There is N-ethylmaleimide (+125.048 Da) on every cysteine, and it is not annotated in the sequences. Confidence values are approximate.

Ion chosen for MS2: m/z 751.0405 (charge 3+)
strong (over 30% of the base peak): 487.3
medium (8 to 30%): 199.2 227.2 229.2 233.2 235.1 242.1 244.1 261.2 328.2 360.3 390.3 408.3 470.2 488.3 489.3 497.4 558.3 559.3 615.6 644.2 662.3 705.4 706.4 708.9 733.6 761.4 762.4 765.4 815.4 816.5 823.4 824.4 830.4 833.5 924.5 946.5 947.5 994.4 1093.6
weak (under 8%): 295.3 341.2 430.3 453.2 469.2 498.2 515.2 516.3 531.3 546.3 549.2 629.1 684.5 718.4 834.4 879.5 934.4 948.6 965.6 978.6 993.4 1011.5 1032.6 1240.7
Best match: FSAQDLVYSFFLQFAPENK, near certain
Mods: none; Elemental formula: C108H151N23O30; Calculated mass: 2250.0997 Da; Mass error: -0.0 ppm; Cleavages seen: 14 of 18; Source protein: Protein kintoun (DNAAF2, Q9NVR5); Residues: 561-579; Order taken from the database: F1-S2, A3-D5, N18-K19
Annotated peaks: {"b2": 235.1, "y2-NH3 or y4^2": 244.1, "y2": 261.2, "y3": 390.3, "y4-H2O": 469.2, "y4": 487.3, "y4 isotope": 488.3, "b9-H2O^2": 497.4, "b5-H2O": 531.3, "b5": 549.2, "y5": 558.3, "y5 isotope": 559.3, "b6-H2O or b11-H2O^2": 644.2, "b6": 662.3, "y6": 705.4, "b7": 761.4, "b7 isotope": 762.4, "y7-H2O": 815.4, "y7": 833.5, "y7 isotope": 834.4, "b8": 924.5, "y8": 946.5, "y8 isotope": 947.5, "b9-H2O": 993.4, "b9-NH3": 994.4, "b9": 1011.5, "y9": 1093.6, "y10": 1240.7}

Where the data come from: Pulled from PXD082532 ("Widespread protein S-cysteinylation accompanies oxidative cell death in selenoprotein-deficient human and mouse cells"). Species listed for the study: Homo sapiens and Mus musculus. Peptides were generated by digestion with trypsin. The peptide ions were fragmented by HCD; the mass spectrometer was Orbitrap Fusion Lumos. Fragment tolerance: 0.5 m/z.